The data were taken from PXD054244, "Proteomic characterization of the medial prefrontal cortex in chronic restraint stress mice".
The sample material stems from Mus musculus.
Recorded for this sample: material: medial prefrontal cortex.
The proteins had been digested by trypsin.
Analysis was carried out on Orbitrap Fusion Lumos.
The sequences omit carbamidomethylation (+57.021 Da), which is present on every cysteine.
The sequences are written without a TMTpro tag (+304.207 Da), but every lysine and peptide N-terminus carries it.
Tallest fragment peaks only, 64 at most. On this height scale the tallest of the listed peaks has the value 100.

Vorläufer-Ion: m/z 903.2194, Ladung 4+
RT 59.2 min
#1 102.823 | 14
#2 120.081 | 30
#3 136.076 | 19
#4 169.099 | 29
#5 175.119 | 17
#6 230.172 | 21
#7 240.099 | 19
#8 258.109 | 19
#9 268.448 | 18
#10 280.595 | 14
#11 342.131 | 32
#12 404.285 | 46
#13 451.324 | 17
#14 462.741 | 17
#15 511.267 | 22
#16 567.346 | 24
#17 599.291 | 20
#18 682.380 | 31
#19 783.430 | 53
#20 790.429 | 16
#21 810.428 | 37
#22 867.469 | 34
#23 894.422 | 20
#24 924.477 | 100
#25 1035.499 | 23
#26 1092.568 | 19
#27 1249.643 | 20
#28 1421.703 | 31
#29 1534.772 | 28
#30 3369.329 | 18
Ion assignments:
ion	m/z
y1 +R	175.119
y4 +FNY	599.291
y6 +AI	783.430
y8 +HD	1035.499
y10 +LT	1249.643
y12 +GD	1421.703
y13 +L	1534.772
b1 +V	404.285
b2 +Y	567.346
b3 +D	682.380
b4 +Q	810.428
b5 +G	867.469
b6 +G	924.477
b8 +PA	1092.568
internal PA	169.099
imm(F)	120.081
imm(Y)	136.076
Top hit: VYDQGGPALSLNSGELGLLGDLTHDAIFNYR
Reliability: 0.90
Precursor error: +1.4 ppm | Explained intensity: 69% | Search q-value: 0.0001 | From protein: RIKEN cDNA 2410002F23 gene (2410002F23Rik, Q3TE80) | Location: 45-75 | Observed mass: 3608.848 Da | Order not shown by the fragments: P7-A8, L9-L18, G20-D21, L22-T23, H24-D25, A26-I27, F28-Y30